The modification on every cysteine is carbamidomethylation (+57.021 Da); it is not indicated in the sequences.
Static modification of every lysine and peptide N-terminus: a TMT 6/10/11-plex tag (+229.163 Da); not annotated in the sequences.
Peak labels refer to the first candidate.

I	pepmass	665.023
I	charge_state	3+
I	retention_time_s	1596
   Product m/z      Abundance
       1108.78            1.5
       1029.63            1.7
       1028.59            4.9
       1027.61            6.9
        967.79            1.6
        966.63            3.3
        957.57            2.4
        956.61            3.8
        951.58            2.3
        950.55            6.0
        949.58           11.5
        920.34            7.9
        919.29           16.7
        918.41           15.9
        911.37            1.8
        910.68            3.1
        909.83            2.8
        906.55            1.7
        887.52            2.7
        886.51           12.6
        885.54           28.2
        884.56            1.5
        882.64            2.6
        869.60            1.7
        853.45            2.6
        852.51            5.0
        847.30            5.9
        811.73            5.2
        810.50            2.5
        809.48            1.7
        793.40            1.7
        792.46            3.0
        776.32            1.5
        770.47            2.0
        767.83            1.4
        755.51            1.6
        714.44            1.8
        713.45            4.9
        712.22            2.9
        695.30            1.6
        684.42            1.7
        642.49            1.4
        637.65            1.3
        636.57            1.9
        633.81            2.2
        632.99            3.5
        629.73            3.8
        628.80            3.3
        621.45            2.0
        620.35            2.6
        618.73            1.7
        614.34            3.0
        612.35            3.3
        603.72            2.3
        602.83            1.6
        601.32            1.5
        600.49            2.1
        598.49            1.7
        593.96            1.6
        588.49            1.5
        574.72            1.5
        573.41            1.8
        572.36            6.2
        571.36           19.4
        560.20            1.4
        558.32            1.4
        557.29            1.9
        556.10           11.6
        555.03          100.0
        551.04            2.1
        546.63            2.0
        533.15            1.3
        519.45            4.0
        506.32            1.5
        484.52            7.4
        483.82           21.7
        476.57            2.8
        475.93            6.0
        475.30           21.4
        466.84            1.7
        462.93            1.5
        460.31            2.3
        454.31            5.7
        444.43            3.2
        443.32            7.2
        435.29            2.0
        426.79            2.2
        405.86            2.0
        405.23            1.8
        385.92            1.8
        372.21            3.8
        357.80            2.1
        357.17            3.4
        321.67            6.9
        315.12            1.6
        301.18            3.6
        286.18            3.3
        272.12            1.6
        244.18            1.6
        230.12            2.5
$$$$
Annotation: 966.63 -> y8 | 483.82 -> y8++ | 519.45 -> y9++ | 555.03 -> y10++ | 612.35 -> y11++ | 475.30 -> y14+++ | 301.18 -> b1 | 372.21 -> b2 | 443.32 -> b3 | 571.36 -> b4 | 713.45 -> b6 | 770.47 -> b7 | 885.54 -> b8 | 956.61 -> b9 | 1027.61 -> b10 | 852.51 -> y7-NH3 | 949.58 -> y8-NH3 | 572.36 -> b4 iso1 | 714.44 -> b6 iso1 | 853.45 -> y7-NH3 iso1 | 886.51 -> b8 iso1 | 950.55 -> y8-NH3 iso1 | 957.57 -> b9 iso1 | 967.79 -> y8 iso1 | 1028.59 -> b10 iso1
Best hit: AAAQAAGDAAPPAQQNRR
Estimated confidence: 99%
Other candidates: nothing close
Modifications: only the fixed ones; Monoisotopic mass: 1992.0452 Da; Share of listed intensity explained: 56%; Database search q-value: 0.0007; Measured neutral mass: 1992.047 Da

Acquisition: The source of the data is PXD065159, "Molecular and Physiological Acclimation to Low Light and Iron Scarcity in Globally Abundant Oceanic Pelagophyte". This one is from Pelagomonas calceolata. Enzyme: trypsin. Instrument used: LTQ Orbitrap Velos. Fragmentation used: CID. Fragment m/z values are accurate only to about 0.5.